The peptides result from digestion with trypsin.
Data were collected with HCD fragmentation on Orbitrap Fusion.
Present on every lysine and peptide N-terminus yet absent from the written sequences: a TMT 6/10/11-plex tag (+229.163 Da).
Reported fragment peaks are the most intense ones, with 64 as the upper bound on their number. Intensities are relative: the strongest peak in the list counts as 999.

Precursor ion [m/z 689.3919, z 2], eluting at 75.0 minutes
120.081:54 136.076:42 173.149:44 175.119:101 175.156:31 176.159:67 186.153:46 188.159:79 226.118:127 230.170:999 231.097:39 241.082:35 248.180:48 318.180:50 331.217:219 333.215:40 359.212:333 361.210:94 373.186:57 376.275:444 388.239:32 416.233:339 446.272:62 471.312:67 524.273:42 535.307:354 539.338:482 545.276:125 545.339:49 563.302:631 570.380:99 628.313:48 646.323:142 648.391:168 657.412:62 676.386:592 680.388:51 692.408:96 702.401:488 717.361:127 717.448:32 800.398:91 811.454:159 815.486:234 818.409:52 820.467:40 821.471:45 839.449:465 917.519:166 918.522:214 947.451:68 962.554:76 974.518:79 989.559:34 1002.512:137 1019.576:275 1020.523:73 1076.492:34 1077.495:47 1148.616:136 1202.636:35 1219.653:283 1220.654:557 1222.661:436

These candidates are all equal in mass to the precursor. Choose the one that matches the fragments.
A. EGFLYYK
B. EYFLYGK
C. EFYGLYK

Answer A: EGFLYYK. Looking at matched b and y ions, we get 12 for A, 4 for B and 6 for C.

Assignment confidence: 0.99
Fragment ions: imm F 120.081, imm Y 136.076, cleaved tag 230.170, internal-GFL 318.180, a1 331.217, b1 359.212, y1 376.275, a2 388.239, b2 416.233, a3 535.307, y2 539.338, b3 563.302, a4 648.391, b4 676.386, precursor-H2O^2 680.388, y3 702.401, a5 811.454, y4 815.486, b5 839.449, y5 962.554, a6 974.518, b6 1002.512, y6 1019.576
Looks chimeric with: ADETATEEAPQFVSALR, 3+, precursor 688.69. Ions: y1 175.119, y4 446.272, b3 545.276, y5 545.339, b4 646.323, y6 692.408, b5 717.361, b6 818.409, y7 820.467, y8 917.519, b7 947.451, b8 1076.492